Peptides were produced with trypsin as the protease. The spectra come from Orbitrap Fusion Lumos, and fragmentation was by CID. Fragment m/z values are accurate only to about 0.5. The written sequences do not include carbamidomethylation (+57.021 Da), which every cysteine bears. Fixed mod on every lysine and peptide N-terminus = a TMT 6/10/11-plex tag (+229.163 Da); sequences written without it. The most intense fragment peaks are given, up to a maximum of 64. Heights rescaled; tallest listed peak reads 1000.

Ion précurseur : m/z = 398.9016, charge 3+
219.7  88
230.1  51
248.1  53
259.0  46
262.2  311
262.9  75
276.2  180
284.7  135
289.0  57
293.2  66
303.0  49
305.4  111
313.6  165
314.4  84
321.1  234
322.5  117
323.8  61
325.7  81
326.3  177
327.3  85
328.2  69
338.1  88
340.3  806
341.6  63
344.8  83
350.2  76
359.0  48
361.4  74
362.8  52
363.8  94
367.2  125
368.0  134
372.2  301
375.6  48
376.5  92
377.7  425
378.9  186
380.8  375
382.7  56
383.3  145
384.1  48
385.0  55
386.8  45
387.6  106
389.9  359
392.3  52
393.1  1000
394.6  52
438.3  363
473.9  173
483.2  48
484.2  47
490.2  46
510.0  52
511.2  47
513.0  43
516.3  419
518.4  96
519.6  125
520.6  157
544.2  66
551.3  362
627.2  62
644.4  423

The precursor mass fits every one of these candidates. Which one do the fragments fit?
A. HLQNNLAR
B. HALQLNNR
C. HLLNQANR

Answer: B
Match counts for b and y ions: 4 for A, 13 for B and 3 for C.

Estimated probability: 0.95
Peak labels: 219.7 (b2^2+), 276.2 (b3^2+), 340.3 (b4^2+), 367.2 (b1), 393.1 (precursor-H2O^3+), 438.3 (b2), 516.3 (y4), 551.3 (b3), 644.4 (y5)